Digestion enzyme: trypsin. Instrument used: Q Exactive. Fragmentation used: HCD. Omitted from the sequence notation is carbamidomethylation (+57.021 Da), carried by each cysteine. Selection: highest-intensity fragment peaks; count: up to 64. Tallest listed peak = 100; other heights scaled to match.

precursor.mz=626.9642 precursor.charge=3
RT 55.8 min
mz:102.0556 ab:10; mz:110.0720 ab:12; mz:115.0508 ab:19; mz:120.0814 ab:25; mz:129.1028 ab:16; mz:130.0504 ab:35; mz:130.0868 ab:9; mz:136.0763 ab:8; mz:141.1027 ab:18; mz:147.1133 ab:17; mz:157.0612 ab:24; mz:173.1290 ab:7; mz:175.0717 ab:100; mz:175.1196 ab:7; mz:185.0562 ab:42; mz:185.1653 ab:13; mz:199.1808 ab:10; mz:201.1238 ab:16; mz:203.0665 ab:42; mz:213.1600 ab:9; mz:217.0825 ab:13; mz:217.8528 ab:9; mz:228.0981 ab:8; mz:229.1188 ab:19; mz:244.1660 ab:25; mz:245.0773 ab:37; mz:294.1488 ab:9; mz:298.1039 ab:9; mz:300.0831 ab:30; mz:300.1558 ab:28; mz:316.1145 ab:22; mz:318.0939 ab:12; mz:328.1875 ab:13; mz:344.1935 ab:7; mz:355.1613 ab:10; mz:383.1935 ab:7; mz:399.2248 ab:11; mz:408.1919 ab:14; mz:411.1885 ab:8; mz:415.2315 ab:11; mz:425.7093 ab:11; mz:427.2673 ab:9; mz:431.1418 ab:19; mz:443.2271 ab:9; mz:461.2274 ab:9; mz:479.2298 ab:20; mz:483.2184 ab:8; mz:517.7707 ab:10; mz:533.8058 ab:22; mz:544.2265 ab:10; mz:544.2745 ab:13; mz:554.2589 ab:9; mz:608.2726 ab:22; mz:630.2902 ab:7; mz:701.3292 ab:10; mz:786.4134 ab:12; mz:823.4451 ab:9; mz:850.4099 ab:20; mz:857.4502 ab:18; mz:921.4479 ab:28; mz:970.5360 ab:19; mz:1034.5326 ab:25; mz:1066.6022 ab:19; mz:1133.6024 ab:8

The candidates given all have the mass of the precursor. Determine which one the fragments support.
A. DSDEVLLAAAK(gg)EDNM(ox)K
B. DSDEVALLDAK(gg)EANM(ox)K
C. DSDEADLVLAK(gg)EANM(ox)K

C

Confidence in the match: secure, 99%
Labelled peaks:
* 102.0556 = imm E
* 129.1028 = y1-H2O
* 130.0868 = y1-NH3
* 147.1133 = y1
* 175.0717 = a2
* 185.0562 = b2-H2O
* 203.0665 = b2
* 294.1488 = y2
* 298.1039 = int DEA-H2O
* 300.0831 = b3-H2O
* 300.1558 = int ADL
* 316.1145 = int DEA
* 318.0939 = b3
* 328.1875 = int DLV
* 344.1935 = y3-CH4SO
* 399.2248 = int ADLV
* 408.1919 = y3
* 415.2315 = y4-CH4SO
* 425.7093 = y6++
* 427.2673 = int LAK(gg)
* 431.1418 = int DEAD
* 443.2271 = int AK(gg)E
* 461.2274 = y7++
* 479.2298 = y4
* 517.7707 = y8++
* 544.2745 = y5-CH4SO
* 608.2726 = y5
* 786.4134 = y6-CH4SO
* 850.4099 = y6
* 857.4502 = y7-CH4SO
* 921.4479 = y7
* 970.5360 = y8-CH4SO
* 1034.5326 = y8
* 1133.6024 = y9